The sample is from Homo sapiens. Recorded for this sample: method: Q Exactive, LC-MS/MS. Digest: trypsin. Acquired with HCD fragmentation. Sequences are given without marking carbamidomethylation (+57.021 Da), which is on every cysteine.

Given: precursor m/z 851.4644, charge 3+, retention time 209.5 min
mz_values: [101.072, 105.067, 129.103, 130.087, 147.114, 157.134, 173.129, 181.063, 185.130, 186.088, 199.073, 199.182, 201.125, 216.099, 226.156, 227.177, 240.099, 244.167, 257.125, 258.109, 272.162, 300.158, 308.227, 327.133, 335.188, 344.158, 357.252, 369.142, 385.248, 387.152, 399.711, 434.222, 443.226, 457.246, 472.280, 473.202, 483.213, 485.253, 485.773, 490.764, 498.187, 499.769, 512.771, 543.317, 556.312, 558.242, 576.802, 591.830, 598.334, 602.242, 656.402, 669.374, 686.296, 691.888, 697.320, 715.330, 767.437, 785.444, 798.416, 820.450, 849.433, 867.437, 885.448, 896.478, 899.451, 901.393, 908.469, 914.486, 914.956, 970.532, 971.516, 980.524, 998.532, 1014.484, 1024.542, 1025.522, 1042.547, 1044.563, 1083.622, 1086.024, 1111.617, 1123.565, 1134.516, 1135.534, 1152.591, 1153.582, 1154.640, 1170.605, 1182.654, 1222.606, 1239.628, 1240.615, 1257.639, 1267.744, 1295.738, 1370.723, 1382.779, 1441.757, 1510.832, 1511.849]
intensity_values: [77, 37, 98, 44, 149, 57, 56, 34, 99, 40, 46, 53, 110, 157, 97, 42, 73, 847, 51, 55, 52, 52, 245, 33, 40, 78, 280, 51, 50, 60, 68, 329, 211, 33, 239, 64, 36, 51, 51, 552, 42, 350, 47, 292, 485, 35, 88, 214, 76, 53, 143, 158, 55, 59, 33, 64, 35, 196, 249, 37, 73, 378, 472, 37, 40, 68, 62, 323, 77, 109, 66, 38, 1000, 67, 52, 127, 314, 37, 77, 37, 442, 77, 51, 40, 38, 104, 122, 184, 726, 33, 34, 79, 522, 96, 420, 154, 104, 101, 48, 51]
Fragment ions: 147.11 -> y1 +K, 244.17 -> y2 +P, 357.25 -> y3 +L, 472.28 -> y4 +D, 543.32 -> y5 +A, 272.16 -> y5^2+, 656.40 -> y6 +L, 785.44 -> y7 +E, 914.49 -> y8 +E, 1042.55 -> y9 +Q, 1170.61 -> y10 +Q, 1257.64 -> y11 +S, 1370.72 -> y12 +L, 1441.76 -> y13 +A, 485.25 -> b4, 598.33 -> b5 +L, 669.37 -> b6 +A, 335.19 -> b6^2+, 798.42 -> b7 +E, 399.71 -> b7^2+, 885.45 -> b8 +S, 443.23 -> b8^2+, 998.53 -> b9 +L, 499.77 -> b9^2+, 1111.62 -> b10 +L, 556.31 -> b10^2+, 1182.65 -> b11 +A, 591.83 -> b11^2+, 1295.74 -> b12 +L, 1382.78 -> b13 +S, 691.89 -> b13^2+, 1510.83 -> b14 +Q, 129.10 -> y1-H2O, 130.09 -> y1-NH3, 226.16 -> y2-H2O, 767.44 -> y7-H2O, 896.48 -> y8-H2O, 1024.54 -> y9-H2O, 1025.52 -> y9-NH3, 512.77 -> y9-H2O^2+, 1152.59 -> y10-H2O, 1153.58 -> y10-NH3, 576.80 -> y10-H2O^2+, 1239.63 -> y11-H2O, 1240.62 -> y11-NH3, 867.44 -> b8-H2O, 434.22 -> b8-H2O^2+, 980.52 -> b9-H2O, 490.76 -> b9-H2O^2+, 970.53 -> a9, 1083.62 -> a10, 1267.74 -> a12, 157.13 -> internal LA-CO, 173.13 -> internal SL-CO, 185.13 -> internal LA, 186.09 -> internal AN, 199.18 -> internal LL-CO, 201.13 -> internal SL, 216.10 -> internal SQ, 227.18 -> internal LL, 240.10 -> internal QE-H2O, 257.13 -> internal QQ, 258.11 -> internal QE, 300.16 -> internal LAD, 344.16 -> internal SQQ, 369.14 -> internal QEE-H2O, 385.25 -> internal SLLA, 387.15 -> internal QEE, 457.25 -> internal LSQQ, 473.20 -> internal SQQE, 101.07 -> imm. Q
Top hit: [Acetyl]-TANRLAESLLALSQQEELADLPK
ID confidence: 98%
Modified residues: acetylation on the N-terminus | Elemental formula: C110H186N30O39 | Calculated mass: 2551.3493 Da | Cleavages seen: 19 of 22